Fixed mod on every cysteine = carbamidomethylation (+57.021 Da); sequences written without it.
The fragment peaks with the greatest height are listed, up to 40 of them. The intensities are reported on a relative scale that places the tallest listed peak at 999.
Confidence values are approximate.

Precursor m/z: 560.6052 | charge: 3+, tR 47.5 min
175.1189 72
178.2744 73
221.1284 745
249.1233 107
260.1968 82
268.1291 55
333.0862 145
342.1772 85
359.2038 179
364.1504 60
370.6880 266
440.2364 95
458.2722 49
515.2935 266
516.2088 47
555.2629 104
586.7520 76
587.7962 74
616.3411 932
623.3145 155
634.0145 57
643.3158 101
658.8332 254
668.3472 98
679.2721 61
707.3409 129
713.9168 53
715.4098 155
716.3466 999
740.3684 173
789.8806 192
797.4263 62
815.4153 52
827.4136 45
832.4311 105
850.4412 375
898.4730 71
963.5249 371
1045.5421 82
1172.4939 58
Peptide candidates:
1. TFDAAEFTHRDELK | high
Mods: none
Chemical formula: C74H110N20O25
Theoretical neutral mass: 1678.7951 Da
Error: -0.8 ppm
Intensity explained: 42%
Bond coverage: 9 of 13
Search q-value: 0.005
Source protein: Mitochondrial morphogenesis protein SLD7 (SLD7, Q08457)
Protein's organism: Saccharomyces cerevisiae
Cleavage: one end was not made by the enzyme
Peaks accounted for: a2 at 221.1284, b2 at 249.1233, y2 at 260.1968, b3 at 364.1504, y9^2 at 587.7962, y10^2 at 623.3145, y11^2 at 658.8332, y12-H2O^2 at 707.3409, y12^2 at 716.3466, y13^2 at 789.8806, y6 at 797.4263, y7 at 898.4730, y8 at 1045.5421

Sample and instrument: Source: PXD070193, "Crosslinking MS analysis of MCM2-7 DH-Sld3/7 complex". The specimen is from Saccharomyces cerevisiae. Sample conditions: run type: fraction series; material: purified MCM2-7 double hexamer-Sld3/Sld7 protein complex; treatment: BS3 crosslinking; dose: 5 mM BS3; extract: tryptic peptides, size exclusion enriched crosslinked peptides; fraction: SEC fraction 10. Proteins were cut into peptides with trypsin. The instrument was Orbitrap Fusion Lumos.